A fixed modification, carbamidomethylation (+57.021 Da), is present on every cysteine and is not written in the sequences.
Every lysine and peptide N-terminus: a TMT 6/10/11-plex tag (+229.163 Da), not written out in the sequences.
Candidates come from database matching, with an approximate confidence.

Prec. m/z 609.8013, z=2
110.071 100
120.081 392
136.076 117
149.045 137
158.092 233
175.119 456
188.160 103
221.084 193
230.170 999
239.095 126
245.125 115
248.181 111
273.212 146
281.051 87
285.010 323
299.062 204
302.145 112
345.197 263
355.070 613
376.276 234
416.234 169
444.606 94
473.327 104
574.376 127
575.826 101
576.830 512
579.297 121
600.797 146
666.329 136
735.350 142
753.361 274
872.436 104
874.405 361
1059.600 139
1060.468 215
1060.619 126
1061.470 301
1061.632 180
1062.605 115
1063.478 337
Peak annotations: y1 175.119; y8 874.405; b1 345.197; b2 416.234; b3 579.297; b4 666.329; b5 753.361; y1-NH3 158.092; y2-NH3 245.125; y3-NH3 302.145; b5-H2O 735.350; p-H2O²⁺ 600.797; immonium F 120.081; immonium Y 136.076; intact tag 230.170
Top candidate: DAYSSFGSR (prob. 0.99)
Chemical formula: C50[13C]4H80N13[15N]O18
Error: +0.1 ppm
Measured neutral mass: 1217.588 Da

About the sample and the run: Taxonomy: Rattus norvegicus. Sample details: strain: INS-1E; material: cell lysate; medium: Krebs-Ringer bicarbonate HEPES buffer; multiplexed conditions: high glucose 16.7 mM and low glucose 2.5 mM at 5, 30 and 60 min. The protein sample was treated with trypsin for digestion. Run on LTQ Orbitrap Elite.